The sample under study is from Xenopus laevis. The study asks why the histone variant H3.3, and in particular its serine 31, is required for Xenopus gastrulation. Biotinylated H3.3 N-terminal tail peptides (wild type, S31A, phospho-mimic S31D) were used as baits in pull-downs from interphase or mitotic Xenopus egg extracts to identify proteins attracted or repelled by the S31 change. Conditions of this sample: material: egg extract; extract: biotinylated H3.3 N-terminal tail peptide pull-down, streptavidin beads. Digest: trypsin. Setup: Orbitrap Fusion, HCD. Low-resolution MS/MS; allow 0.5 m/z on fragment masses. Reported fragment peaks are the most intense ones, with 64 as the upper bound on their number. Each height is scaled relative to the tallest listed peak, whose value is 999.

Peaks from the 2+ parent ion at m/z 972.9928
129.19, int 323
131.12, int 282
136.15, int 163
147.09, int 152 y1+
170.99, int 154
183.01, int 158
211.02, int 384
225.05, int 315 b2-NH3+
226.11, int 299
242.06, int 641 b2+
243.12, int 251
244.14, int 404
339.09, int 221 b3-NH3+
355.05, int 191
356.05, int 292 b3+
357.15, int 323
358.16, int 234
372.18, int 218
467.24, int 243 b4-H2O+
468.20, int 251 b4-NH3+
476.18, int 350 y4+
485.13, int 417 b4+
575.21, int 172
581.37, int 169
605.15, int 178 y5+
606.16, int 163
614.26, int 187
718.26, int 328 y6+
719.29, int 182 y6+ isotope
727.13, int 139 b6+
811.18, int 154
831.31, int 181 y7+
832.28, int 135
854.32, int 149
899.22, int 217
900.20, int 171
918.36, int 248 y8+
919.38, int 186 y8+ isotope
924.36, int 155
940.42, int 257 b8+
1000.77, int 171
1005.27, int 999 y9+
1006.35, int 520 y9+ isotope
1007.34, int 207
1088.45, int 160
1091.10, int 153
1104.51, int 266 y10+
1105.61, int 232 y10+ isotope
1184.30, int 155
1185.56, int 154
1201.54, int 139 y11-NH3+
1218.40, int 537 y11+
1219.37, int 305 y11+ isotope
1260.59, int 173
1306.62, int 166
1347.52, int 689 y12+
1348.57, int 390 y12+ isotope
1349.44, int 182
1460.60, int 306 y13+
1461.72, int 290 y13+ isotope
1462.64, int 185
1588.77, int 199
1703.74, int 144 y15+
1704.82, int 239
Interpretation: LQNELENVSSLLEEAEK, probability 0.99
Chemical formula: C82H137N21O33
Explained intensity: 57%
Backbone bonds with an ion: 13 of 16
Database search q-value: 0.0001
Precursor neutral mass: 1943.971 Da